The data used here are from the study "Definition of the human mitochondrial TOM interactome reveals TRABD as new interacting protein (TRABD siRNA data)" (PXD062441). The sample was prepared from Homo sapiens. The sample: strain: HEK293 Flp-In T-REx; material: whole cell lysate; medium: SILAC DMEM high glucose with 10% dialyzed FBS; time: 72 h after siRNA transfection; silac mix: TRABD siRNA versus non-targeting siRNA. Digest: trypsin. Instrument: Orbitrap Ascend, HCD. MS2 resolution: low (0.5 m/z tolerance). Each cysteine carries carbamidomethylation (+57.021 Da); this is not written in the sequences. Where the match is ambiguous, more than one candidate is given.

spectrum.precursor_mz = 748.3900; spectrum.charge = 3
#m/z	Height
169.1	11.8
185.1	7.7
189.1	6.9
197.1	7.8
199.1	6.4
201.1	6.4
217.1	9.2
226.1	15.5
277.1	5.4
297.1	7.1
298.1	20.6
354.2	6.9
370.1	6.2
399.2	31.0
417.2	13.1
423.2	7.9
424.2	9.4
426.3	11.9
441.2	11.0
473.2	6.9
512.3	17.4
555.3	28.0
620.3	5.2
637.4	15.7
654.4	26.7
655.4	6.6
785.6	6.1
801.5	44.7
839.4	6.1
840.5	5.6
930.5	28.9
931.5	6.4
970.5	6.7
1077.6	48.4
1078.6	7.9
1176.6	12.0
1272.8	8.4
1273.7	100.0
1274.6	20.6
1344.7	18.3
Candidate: DTVTISGPQAPVFEFVEQLR(+10) (prob. 99%)
Molecular formula: C95[13C]6H157N21[15N]4O32 | Matched intensity: 80% | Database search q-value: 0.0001 | Taxon: Homo sapiens | Neutral mass: 2242.148 Da
Identified fragments: y(1) (185.1) | a(2) (189.1) | b(2)-H2O (199.1) | b(2) (217.1) | b(3)-H2O or y(2) (298.1) | b(4)-H2O (399.2) | b(4) (417.2) | y(3) (426.3) | b(5)-H2O (512.3) | y(4) (555.3) | y(10)++ (637.4) | y(5) (654.4) | y(5) isotope (655.4) | y(13)++ (785.6) | y(6) (801.5) | y(7) (930.5) | y(7) isotope (931.5) | b(10) (970.5) | y(8) (1077.6) | y(8) isotope (1078.6) | y(9) (1176.6) | y(10) (1273.7) | y(10) isotope (1274.6) | y(11) (1344.7)